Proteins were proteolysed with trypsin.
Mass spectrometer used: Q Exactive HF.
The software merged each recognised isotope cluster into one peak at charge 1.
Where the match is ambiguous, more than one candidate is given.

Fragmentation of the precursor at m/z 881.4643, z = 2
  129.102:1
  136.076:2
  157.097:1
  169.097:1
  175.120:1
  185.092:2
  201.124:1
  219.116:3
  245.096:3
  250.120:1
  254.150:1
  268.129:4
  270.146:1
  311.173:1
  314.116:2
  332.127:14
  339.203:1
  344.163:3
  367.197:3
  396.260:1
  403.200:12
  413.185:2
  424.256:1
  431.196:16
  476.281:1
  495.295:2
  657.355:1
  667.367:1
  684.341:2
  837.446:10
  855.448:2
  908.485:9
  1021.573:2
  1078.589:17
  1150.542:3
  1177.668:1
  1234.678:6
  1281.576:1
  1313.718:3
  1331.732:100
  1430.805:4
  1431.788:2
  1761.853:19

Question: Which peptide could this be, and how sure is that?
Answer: SPM[Oxidation]VPGVGIAPTYTISR
Conf.: confident, 99%
Could also be: n/a

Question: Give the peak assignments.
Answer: y1 +R (175.120), y4 +TIS (476.281), y7 +PTY (837.446), y8 +A (908.485), y9 +I (1021.573), y10 +G (1078.589), y11 +V (1177.668), y12 +G (1234.678), y13 +P (1331.732), y14 +V (1430.805), b2 +SP (185.092), b3 +M[Oxidation] (332.127), b4 +V (431.196), b7 +PGV (684.341), y13-H2O (1313.718), b3-CH4SO (268.129), b3-H2O (314.116), b4-CH4SO (367.197), b4-H2O (413.185), a2 (157.097), a4 (403.200), int. AP (169.097), int. IS (201.124), int. PM[Oxidation] (245.096), int. VPG (254.150), int. APT (270.146), int. PGVG (311.173), int. GIAP (339.203), int. PM[Oxidation]V (344.163), int. PGVGI (424.256), int. PGVGIA (495.295), immonium Y (136.076)

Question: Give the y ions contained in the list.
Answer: y1, y4, y7, y8, y9, y10, y11, y12, y13 and y14.

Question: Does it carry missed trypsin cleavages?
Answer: Missed cleavages: none.